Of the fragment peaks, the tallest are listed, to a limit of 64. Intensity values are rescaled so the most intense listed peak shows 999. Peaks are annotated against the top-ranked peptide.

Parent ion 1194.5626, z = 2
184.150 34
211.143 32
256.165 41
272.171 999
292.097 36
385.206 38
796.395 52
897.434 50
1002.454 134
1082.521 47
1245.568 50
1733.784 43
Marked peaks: y2 = 272.17; y17++ = 1002.45; y6 = 796.40; y10 = 1245.57; y7 = 897.43; y9 = 1082.52; b3 = 256.17; b4 = 385.21; int(PL) = 211.14
Possible peptides: {"VGVEPLGDNDFYGQTYFVDPR": "very likely, 90%"}
Mods: none | Chemical formula: C109H154N26O35 | Theoretical neutral mass: 2387.1070 Da | Mass error: +1.5 ppm | Matched intensity: 93% | Bonds covered: 7 of 20 | Protein match: Hydrolase (RAM_34090, A0A9R0P329) | Position in protein: 191-211 | Observed mass: 2387.111 Da

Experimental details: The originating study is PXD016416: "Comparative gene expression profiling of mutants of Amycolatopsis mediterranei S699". Sample from Amycolatopsis mediterranei S699. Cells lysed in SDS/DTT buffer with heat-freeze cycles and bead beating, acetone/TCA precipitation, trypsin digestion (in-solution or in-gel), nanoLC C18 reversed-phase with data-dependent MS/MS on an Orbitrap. Protein cleavage by trypsin. Acquisition instrument: Q Exactive.